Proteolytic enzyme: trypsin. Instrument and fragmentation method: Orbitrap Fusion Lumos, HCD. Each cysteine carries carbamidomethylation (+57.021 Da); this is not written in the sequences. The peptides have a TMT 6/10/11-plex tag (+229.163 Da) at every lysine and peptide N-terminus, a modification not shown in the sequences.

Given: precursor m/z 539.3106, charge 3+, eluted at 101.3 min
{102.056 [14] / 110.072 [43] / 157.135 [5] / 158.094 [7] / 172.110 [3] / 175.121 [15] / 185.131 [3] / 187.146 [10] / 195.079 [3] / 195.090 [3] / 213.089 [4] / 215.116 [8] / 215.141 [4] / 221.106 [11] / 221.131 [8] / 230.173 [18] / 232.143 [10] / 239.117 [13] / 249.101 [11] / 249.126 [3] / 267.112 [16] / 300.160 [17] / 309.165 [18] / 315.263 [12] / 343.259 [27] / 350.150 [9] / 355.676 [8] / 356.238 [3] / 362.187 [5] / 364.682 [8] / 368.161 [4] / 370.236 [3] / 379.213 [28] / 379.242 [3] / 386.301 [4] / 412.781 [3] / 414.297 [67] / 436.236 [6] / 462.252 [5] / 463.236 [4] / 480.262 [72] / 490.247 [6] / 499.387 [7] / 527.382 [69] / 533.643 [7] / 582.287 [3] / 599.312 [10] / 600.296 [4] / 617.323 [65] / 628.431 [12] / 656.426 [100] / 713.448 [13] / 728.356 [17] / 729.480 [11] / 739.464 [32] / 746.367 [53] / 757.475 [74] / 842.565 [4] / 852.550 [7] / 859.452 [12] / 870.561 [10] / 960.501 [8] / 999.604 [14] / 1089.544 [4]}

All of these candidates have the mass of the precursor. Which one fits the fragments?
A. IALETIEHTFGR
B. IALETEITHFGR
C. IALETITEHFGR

A
Looking at matched b and y ions, we get 17 for A, 14 for B and 13 for C.

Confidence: 99%
Fragment ions:
102.056,E immonium
110.072,H immonium
157.135,internal AL-CO
158.094,y1-NH3
175.121,y1
185.131,internal AL
187.146,internal TI-CO
215.116,y2-NH3
215.141,internal TI
221.106,internal HT-H2O
221.131,internal TF-CO
230.173,intact tag
232.143,y2
239.117,internal HT
249.101,internal EH-H2O
249.126,internal TF
267.112,internal EH
300.160,y5-H2O 2+
309.165,y5 2+
315.263,a1
343.259,b1
350.150,internal EHT-H2O
362.187,y3-NH3
364.682,y6-H2O 2+
368.161,internal EHT
379.213,y3
386.301,a2
414.297,b2
462.252,y4-H2O
463.236,y4-NH3
480.262,y4
499.387,a3
527.382,b3
599.312,y5-H2O
600.296,y5-NH3
617.323,y5
628.431,a4
656.426,b4
728.356,y6-H2O
729.480,a5
739.464,b5-H2O
746.367,y6
757.475,b5
842.565,a6
852.550,b6-H2O
859.452,y7
870.561,b6
960.501,y8
999.604,b7
1089.544,y9